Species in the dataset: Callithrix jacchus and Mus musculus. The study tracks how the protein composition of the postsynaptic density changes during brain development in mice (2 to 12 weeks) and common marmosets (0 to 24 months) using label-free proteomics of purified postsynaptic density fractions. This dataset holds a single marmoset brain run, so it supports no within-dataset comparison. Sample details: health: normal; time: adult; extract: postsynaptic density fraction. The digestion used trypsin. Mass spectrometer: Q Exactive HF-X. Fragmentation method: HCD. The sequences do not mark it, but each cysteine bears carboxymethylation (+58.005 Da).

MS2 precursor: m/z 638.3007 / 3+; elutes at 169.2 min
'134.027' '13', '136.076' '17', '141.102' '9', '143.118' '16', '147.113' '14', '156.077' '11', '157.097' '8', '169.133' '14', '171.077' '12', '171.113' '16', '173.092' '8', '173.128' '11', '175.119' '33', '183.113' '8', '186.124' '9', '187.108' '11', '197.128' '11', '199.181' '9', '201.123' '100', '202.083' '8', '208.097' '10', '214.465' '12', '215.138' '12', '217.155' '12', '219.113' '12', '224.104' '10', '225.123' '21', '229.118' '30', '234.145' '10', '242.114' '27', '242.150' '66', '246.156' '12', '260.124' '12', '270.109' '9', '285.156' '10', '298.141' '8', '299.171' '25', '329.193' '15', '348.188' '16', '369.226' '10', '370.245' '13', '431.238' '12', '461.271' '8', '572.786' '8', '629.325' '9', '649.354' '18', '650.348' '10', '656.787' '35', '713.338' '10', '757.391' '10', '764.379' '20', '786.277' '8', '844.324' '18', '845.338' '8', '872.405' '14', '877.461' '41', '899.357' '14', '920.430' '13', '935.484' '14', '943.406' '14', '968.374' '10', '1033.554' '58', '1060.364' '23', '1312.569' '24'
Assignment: DLSTALPSGQVCHDQQR - 90%
Molecular formula: C77H125N25O30S
Precursor mass error: +3.0 ppm
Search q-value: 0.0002
Observed mass: 1911.880 Da
Residues the ladder does not order: D1-L2, S3-L6, P7-Q10, V11-D14
Peak annotations: {"175.119": "y1", "201.123": "a2", "224.104": "internal PSG-H2O", "229.118": "b2", "242.114": "internal PSG", "260.124": "internal STA", "285.156": "internal GQV", "298.141": "b3-H2O", "431.238": "y3", "656.787": "y11^2", "943.406": "y7", "1312.569": "y11"}